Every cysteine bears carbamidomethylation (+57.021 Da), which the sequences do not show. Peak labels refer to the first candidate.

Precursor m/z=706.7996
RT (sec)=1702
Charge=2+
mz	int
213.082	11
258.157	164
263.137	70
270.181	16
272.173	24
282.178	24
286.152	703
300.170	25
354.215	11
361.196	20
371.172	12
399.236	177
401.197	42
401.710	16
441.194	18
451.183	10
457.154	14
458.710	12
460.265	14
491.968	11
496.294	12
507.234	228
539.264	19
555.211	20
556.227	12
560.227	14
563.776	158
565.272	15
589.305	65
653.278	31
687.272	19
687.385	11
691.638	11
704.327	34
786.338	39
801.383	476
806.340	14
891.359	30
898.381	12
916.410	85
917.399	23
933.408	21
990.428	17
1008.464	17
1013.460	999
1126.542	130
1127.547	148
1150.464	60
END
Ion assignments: 263.14 is y2, 786.34 is b7, 933.41 is b8, 990.43 is b9, 1150.46 is b10
Potential peptides:
  VPCLNSDFGCPF [likely, 75%]

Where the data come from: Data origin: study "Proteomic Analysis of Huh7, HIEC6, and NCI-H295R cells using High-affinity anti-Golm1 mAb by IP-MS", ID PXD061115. Taxonomy: Homo sapiens. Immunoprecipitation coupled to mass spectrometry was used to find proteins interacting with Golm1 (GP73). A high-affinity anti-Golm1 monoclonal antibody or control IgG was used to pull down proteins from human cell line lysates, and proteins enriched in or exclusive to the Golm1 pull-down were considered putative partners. Sample conditions: strain: NCI-H295R; treatment: control IgG pull-down; extract: immunoprecipitation. Cleaved with trypsin. Instrument for these spectra: Bruker Daltonics timsTOF series.